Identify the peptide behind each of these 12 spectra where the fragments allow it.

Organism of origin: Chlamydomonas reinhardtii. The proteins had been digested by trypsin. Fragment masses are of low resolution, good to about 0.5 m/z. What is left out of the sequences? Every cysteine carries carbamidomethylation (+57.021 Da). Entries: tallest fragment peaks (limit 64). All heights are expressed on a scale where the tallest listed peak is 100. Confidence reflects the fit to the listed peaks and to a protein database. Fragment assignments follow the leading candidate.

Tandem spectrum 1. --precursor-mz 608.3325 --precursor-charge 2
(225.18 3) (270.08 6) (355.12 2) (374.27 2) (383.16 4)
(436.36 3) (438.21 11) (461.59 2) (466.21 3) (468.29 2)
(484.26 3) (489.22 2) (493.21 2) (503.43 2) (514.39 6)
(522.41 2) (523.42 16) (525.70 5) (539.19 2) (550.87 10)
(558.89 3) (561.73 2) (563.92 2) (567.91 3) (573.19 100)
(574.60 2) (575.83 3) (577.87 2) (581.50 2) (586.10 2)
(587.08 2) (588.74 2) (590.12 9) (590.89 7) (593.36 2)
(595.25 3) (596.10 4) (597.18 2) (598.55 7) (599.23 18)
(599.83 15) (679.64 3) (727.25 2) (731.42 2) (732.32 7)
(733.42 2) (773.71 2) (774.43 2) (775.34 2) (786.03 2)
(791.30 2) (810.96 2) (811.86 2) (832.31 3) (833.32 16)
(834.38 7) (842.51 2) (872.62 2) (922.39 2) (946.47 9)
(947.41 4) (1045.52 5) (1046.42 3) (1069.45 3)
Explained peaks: 489.22 (y4), 732.32 (y6), 833.32 (y7), 946.47 (y8), 1045.52 (y9), 523.42 (y9++), 558.89 (y10++), 270.08 (b3), 383.16 (b4), 484.26 (b5), 1069.45 (b10), 466.21 (b5-H2O), 595.25 (b6-NH3), 355.12 (a4), 599.23 (p-H2O++), 733.42 (y6 isotope), 834.38 (y7 isotope), 947.41 (y8 isotope), 1046.42 (y9 isotope)
Candidate: VAVLTQN[+0.9840]DNIK, probability 0.65 / VAVLTQ[+0.9840]NDNIK, probability 0.35
The doubt is over which residue is modified.

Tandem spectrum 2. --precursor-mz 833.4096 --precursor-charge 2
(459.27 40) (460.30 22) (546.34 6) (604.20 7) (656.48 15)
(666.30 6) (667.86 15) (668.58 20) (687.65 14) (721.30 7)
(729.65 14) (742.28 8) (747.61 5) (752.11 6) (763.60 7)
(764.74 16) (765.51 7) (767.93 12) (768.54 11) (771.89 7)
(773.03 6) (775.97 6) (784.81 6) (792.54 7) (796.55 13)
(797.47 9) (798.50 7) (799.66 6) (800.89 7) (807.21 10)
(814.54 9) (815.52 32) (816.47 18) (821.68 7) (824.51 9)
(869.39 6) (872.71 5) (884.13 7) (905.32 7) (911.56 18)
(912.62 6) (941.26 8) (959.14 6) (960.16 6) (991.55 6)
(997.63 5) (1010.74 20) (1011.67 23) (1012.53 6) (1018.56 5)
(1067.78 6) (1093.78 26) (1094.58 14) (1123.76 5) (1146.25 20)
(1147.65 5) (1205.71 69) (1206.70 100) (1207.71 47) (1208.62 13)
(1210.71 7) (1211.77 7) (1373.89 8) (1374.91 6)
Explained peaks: 546.34 (y5), 796.55 (y7), 911.56 (y8), 1010.74 (y9), 1123.76 (y10), 1210.71 (y11), 1373.89 (y12), 687.65 (y12++), 869.39 (b7), 912.62 (y8 isotope), 1374.91 (y12 isotope)
Candidate: MCYSLVDSYGLTKK selected as M+1, probability 0.80

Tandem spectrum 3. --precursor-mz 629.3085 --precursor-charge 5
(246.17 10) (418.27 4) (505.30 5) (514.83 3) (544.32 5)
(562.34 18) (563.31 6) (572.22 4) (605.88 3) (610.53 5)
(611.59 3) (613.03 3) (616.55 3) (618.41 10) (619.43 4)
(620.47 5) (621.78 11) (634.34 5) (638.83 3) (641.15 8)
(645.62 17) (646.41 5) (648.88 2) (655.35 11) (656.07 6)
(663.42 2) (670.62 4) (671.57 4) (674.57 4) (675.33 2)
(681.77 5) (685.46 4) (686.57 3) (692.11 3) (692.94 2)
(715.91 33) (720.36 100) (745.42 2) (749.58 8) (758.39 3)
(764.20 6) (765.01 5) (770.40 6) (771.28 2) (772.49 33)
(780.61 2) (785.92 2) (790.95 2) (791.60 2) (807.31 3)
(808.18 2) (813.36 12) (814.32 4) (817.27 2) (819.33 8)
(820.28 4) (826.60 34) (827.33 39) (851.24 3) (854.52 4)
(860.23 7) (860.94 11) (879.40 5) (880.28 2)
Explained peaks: 246.17 (y2), 418.27 (y4), 505.30 (y5), 562.34 (y6), 663.42 (y7), 819.33 (y23+++), 572.22 (b5), 685.46 (b6), 621.78 (b17+++), 772.49 (b21+++), 813.36 (y23-H2O+++), 826.60 (y8 or b22+++), 563.31 (y6 isotope)
Candidate: KPMSQIFSEFAGKEPIAHEGEYTGSGDVK selected as M+3, probability 0.99

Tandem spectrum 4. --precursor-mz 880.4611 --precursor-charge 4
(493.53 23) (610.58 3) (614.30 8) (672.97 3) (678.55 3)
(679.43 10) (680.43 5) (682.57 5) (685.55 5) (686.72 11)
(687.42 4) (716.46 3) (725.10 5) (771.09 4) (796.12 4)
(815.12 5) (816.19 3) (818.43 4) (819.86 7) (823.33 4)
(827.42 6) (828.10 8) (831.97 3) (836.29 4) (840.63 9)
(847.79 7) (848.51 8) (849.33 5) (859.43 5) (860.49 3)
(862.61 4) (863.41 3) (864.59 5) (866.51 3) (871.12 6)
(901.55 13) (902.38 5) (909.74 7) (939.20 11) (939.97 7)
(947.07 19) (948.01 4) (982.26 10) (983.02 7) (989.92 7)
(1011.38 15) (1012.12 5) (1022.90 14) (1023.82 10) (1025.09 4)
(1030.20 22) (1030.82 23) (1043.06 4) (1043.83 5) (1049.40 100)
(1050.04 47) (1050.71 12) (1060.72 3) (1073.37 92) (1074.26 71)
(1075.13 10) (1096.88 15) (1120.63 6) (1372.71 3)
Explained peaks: 679.43 (y7), 909.74 (y19++), 1022.90 (y21++), 939.20 (y30+++), 982.26 (y31+++), 1030.20 (y33+++), 680.43 (y7 isotope)
Candidate: GTAAAGGSELASTGAAAKPEGTASRPAVEAQAPAPPVAK selected as M+3, probability 0.60

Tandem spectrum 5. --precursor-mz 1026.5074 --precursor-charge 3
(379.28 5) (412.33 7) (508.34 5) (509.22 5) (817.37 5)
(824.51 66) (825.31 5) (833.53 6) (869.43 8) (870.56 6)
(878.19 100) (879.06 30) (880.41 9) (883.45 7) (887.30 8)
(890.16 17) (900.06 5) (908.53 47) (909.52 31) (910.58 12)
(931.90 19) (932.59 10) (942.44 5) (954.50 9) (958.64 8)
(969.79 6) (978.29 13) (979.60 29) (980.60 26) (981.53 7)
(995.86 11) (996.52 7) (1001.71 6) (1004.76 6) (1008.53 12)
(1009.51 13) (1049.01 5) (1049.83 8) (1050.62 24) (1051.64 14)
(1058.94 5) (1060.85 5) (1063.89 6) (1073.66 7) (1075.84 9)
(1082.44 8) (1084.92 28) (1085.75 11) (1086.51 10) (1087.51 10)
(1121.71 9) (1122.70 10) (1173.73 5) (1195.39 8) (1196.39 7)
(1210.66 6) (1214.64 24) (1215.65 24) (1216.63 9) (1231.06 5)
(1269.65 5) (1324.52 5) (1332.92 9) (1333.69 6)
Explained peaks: 412.33 (y4), 908.53 (y10), 979.60 (y11), 1050.62 (y12), 1121.71 (y13), 931.90 (y23++), 995.86 (y24++), 1195.39 (y28++), 958.64 (b11), 1214.64 (b13), 878.19 (b20++), 942.44 (b22++), 978.29 (b23++), 1049.01 (b25++), 1084.92 (b26++), 1332.92 (b32++), 1075.84 (b26-H2O++), 869.43 (b10-H2O or b20-H2O++), 909.52 (y10 isotope), 1051.64 (y12 isotope)
Candidate: TTAAAAEAEAAQQPSATGAGGAAAAAPEAAGAPAPK selected as M+2, probability 0.90

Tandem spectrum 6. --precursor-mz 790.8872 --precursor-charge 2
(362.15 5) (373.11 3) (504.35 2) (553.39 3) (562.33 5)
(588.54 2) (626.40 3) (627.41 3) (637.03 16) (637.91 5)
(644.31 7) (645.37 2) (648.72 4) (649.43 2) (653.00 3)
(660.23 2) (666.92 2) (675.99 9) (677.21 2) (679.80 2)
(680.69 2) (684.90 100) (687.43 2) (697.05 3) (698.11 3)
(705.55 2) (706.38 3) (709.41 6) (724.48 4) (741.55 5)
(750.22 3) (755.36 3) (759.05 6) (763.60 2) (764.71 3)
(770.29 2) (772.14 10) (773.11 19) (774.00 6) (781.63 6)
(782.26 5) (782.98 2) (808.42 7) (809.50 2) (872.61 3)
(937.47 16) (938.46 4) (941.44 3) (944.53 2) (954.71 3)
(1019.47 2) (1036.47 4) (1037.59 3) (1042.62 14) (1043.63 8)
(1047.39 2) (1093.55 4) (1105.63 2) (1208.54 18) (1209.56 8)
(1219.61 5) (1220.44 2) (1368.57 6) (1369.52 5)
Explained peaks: 362.15 (y4), 562.33 (y6), 709.41 (y7), 808.42 (y8), 937.47 (y9), 1036.47 (y10), 1093.55 (y11), 1208.54 (y12), 1368.57 (y13), 684.90 (y13++), 373.11 (b3), 644.31 (b6), 1219.61 (b11), 675.99 (y13-H2O++), 626.40 (b6-H2O), 755.36 (b7-H2O), 645.37 (b6 isotope), 809.50 (y8 isotope), 938.46 (y9 isotope), 1037.59 (y10 isotope), 1209.56 (y12 isotope), 1220.44 (b11 isotope), 1369.52 (y13 isotope)
Candidate: VICN[+0.9840]GVEVM[+15.9949]TVGGTK, probability 0.99

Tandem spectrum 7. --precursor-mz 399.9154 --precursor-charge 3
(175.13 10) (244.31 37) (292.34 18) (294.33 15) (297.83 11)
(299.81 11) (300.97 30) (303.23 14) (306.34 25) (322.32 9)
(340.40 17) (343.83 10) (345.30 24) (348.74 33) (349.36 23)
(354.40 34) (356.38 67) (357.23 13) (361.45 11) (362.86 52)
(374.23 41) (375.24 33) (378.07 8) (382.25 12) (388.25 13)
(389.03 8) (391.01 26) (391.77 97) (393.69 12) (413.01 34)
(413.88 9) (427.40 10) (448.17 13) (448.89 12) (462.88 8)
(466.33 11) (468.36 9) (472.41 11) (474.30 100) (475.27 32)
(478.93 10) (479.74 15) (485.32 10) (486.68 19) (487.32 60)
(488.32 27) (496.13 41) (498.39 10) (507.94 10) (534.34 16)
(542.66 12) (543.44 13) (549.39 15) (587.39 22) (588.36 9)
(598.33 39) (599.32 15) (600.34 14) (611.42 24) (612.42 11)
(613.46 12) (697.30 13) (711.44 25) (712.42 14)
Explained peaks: 175.13 (y1), 345.30 (y3), 474.30 (y4), 587.39 (y5), 294.33 (y5++), 478.93 (y8++), 498.39 (b4), 611.42 (b5), 306.34 (b5++), 362.86 (b6++), 427.40 (b7++), 462.88 (b8++), 475.27 (y4 isotope), 588.36 (y5 isotope), 612.42 (b5 isotope)
Candidate: LKQQLIEAVR, probability 0.90

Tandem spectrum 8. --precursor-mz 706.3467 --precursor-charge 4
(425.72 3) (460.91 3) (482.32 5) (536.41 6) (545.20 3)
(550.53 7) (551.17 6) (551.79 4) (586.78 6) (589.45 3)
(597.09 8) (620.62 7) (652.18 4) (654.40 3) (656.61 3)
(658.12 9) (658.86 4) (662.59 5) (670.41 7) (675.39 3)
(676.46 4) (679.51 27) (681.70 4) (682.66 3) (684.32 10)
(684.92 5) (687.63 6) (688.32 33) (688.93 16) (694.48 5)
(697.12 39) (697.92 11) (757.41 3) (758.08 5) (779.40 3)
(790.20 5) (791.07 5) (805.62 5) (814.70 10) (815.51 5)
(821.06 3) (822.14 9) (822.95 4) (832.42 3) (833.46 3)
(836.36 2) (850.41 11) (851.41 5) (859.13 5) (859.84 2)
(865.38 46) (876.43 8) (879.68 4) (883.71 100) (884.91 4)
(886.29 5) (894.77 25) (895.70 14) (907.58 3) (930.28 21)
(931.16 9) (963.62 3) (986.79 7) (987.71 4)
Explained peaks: 814.70 (y14++), 894.77 (y15++), 930.28 (y16++), 658.12 (y17+++), 822.14 (y22+++), 779.40 (b7), 850.41 (b8), 851.41 (b8 isotope)
Candidate: TQEGYEAALACNGEMLEGRPLRVEK selected as M+1, probability 0.70

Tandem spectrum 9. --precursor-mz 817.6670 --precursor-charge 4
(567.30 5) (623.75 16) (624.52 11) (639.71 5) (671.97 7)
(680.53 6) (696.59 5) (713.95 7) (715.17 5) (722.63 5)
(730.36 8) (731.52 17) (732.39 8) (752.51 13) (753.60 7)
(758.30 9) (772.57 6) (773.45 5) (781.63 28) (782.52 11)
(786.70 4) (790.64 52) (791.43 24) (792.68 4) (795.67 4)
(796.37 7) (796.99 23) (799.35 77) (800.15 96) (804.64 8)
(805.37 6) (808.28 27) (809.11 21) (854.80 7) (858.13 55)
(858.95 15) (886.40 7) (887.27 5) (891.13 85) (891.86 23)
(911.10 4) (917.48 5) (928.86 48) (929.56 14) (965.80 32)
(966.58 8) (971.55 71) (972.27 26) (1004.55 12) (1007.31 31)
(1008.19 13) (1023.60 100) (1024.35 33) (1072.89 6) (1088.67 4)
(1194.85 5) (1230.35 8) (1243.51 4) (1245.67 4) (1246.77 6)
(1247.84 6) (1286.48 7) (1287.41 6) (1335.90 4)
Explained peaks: 1007.31 (y17++), 758.30 (y19+++), 858.13 (y22+++), 891.13 (y23+++), 928.86 (y24+++), 971.55 (y25+++), 1004.55 (y26+++), 696.59 (b7), 800.15 (b22+++)
Candidate: AQGVQIVLADQMPHASYRPTYAAISYPYR selected as M+1, probability 0.95

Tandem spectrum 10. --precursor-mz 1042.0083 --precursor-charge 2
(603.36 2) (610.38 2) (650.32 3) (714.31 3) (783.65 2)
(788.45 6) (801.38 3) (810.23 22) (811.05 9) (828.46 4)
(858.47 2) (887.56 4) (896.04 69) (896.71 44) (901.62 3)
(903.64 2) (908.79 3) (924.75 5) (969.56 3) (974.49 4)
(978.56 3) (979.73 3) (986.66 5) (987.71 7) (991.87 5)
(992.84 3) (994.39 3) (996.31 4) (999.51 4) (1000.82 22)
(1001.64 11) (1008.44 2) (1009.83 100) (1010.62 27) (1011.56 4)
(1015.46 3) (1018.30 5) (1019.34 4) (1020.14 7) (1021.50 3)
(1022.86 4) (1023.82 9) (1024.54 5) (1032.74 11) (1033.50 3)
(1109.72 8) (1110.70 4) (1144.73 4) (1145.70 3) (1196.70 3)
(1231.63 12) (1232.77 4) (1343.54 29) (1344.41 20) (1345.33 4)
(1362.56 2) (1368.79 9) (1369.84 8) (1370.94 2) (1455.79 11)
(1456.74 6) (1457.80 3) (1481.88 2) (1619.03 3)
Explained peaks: 603.36 (y5), 788.45 (y7), 887.56 (y8), 986.66 (y9), 1144.73 (y11), 1231.63 (y12), 1368.79 (y13), 1481.88 (y14), 1619.03 (y15), 810.23 (y15++), 896.04 (y17++), 714.31 (b7), 969.56 (y9-NH3), 1032.74 (p-H2O++), 1145.70 (y11 isotope), 1232.77 (y12 isotope), 1369.84 (y13 isotope)
Candidate: M[+15.9949]SGGDHLHSGTVVGKLEGER selected as M+1, probability 0.99

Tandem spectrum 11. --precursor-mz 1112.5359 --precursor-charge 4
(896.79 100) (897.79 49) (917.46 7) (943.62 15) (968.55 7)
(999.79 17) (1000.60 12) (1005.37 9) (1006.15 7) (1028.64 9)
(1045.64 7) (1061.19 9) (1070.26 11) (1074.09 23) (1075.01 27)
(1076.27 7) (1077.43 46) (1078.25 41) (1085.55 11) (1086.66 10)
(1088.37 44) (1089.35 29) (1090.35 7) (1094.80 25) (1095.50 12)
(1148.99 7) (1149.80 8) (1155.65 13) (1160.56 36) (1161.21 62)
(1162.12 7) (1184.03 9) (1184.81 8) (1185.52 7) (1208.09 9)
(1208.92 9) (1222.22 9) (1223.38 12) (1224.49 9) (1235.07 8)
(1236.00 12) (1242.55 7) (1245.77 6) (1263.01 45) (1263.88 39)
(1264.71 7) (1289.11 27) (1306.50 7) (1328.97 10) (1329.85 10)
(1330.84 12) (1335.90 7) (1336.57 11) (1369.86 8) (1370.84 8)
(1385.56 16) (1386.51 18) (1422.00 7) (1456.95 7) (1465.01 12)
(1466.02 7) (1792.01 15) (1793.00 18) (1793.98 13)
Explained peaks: 1306.50 (y10), 1184.03 (y19++), 1263.01 (y21++), 1328.97 (y22++), 1385.56 (y23++), 1465.01 (y25++), 1074.09 (y27+++), 968.55 (b9-NH3)
Candidate: EVNVDNNTVGWYQSANMGTFQTVELIETFINYHEN[+0.9840]IKK, probability 0.10 / EVNVDNNTVGWYQSANMGTFQTVELIETFIN[+0.9840]YHENIKK, probability 0.10 / EVNVDNNTVGWYQSAN[+0.9840]MGTFQTVELIETFINYHENIKK, probability 0.10 / EVNVDNNTVGWYQSANMGTFQ[+0.9840]TVELIETFINYHENIKK, probability 0.05
The doubt is over which residue is modified.

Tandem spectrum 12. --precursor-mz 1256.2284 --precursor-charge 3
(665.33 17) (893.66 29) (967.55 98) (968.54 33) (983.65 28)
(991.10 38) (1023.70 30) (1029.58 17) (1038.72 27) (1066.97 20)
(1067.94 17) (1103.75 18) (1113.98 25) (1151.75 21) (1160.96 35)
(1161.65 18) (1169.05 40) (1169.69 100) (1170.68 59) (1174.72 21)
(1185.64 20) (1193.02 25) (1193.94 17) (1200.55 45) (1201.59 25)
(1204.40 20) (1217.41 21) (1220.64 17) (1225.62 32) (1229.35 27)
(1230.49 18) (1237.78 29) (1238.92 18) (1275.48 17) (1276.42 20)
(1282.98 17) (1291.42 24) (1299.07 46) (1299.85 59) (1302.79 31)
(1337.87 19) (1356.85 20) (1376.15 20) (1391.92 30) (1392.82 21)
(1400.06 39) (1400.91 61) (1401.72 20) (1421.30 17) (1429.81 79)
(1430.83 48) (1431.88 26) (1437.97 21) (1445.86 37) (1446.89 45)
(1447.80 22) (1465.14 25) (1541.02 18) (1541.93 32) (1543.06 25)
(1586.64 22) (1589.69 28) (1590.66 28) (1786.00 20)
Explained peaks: 967.55 (y11), 1038.72 (y12), 1185.64 (y13), 1429.81 (y15), 1786.00 (y19), 893.66 (y19++), 1023.70 (y21++), 1066.97 (y22++), 1160.96 (y24++), 1465.14 (y30++), 1586.64 (y32++), 1445.86 (b14), 991.10 (b19++), 1103.75 (b22++), 1169.05 (b23++), 1291.42 (b25++), 1400.06 (b27++), 1225.62 (b12-H2O), 968.54 (y11 isotope), 1430.83 (y15 isotope)
Candidate: MGMGAM[+15.9949]SRPPNPMAGMSPYPGAMPFFAPGPGGMAAGPR selected as M+1, probability 0.35 / MGM[+15.9949]GAMSRPPNPMAGMSPYPGAMPFFAPGPGGMAAGPR selected as M+1, probability 0.25 / M[+15.9949]GMGAMSRPPNPMAGMSPYPGAMPFFAPGPGGMAAGPR selected as M+1, probability 0.15 / MGMGAMSRPPNPM[+15.9949]AGMSPYPGAMPFFAPGPGGMAAGPR selected as M+1, probability 0.05
The doubt is over which residue is modified.